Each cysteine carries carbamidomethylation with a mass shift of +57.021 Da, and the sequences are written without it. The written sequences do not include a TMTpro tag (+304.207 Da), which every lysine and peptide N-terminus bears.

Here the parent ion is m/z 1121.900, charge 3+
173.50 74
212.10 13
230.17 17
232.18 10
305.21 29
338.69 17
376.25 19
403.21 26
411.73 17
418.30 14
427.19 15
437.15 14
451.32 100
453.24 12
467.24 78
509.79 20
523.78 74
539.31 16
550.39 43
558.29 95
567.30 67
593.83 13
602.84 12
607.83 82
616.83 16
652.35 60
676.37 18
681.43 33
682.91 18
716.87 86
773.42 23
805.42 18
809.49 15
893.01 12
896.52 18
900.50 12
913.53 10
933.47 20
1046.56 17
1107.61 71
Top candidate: AYHEQLSVAEITSSCFEPNSQMVK, 0.99
Modifications: only the fixed ones
Molecular formula: C134[13C]14H233N33[15N]4O47S2
Calculated monoisotopic mass: 3362.6772 Da
Bond coverage: 17 of 23
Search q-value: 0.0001
Precursor neutral mass: 3362.678 Da
Stretches of unproven order: T12-E17, P18-N19
Assigned peaks: 451.32 [y1]; 550.39 [y2]; 681.43 [y3]; 809.49 [y4]; 896.52 [y5]; 1107.61 [y7]; 376.25 [b1]; 539.31 [b2]; 676.37 [b3]; 338.69 [b3++]; 805.42 [b4]; 403.21 [b4++]; 933.47 [b5]; 467.24 [b5++]; 1046.56 [b6]; 523.78 [b6++]; 567.30 [b7++]; 616.83 [b8++]; 652.35 [b9++]; 716.87 [b10++]; 773.42 [b11++]; 558.29 [b7-H2O++]; 607.83 [b8-H2O++]; 212.10 [int PN]; 427.19 [int PNSQ]; 437.15 [int CFE]; 305.21 [tag ion]

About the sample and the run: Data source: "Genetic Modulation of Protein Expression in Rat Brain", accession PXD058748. Taxonomy: Rattus norvegicus. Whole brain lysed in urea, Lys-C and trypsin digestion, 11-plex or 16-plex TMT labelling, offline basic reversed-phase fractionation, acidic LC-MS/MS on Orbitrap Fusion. Recorded for this sample: material: whole brain. The sample was digested using trypsin. Acquired on Orbitrap Fusion with HCD.